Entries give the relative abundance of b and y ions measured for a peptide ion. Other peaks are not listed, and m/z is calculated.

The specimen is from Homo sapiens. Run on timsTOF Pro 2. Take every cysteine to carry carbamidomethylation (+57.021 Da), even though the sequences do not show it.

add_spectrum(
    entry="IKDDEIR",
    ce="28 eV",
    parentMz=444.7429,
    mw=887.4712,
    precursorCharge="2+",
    peaks=[(242.186, 11, "b2"), (288.203, 15, "y2"), (357.213, 8, "b3"), (417.246, 15, "y3"), (532.273, 16, "y4"), (601.283, 10, "b5"), (647.299, 100, "y5"), (714.367, 16, "b6"), (775.394, 38, "y6")]
)

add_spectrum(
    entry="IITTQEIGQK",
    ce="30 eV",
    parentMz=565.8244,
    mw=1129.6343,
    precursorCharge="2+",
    peaks=[(227.175, 15, "b2"), (332.193, 6, "y3"), (429.271, 15, "b4"), (445.277, 14, "y4"), (557.329, 22, "b5"), (702.378, 45, "y6"), (803.426, 31, "y7"), (904.473, 100, "y8"), (984.536, 3, "b9"), (1017.557, 25, "y9")]
)

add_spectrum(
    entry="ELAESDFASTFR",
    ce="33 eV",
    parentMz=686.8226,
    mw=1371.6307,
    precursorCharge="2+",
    peaks=[(243.134, 24, "b2"), (314.171, 20, "b3"), (322.187, 16, "y2"), (423.235, 33, "y3"), (443.214, 35, "b4"), (510.267, 21, "y4"), (530.246, 8, "b5"), (581.304, 42, "y5"), (645.273, 9, "b6"), (728.373, 17, "y6"), (792.341, 18, "b7"), (843.400, 56, "y7"), (863.378, 6, "b8"), (930.432, 100, "y8"), (1051.458, 10, "b10"), (1059.474, 77, "y9"), (1130.511, 24, "y10")]
)

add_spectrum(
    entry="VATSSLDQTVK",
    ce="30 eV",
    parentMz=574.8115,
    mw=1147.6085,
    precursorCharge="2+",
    peaks=[(272.160, 26, "b3"), (347.229, 21, "y3"), (446.225, 16, "b5"), (475.287, 21, "y4"), (590.314, 40, "y5"), (674.336, 16, "b7"), (703.398, 42, "y6"), (790.430, 78, "y7"), (802.394, 29, "b8"), (877.463, 81, "y8"), (978.510, 100, "y9"), (1002.510, 4, "b10"), (1049.547, 20, "y10")]
)

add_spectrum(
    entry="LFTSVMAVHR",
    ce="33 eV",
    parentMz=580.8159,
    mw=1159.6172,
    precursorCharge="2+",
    peaks=[(261.160, 100, "b2"), (312.178, 56, "y2"), (362.207, 36, "b3"), (482.283, 62, "y4"), (613.324, 98, "y5"), (712.392, 59, "y6"), (799.424, 11, "y7"), (900.472, 12, "y8"), (1047.540, 24, "y9")]
)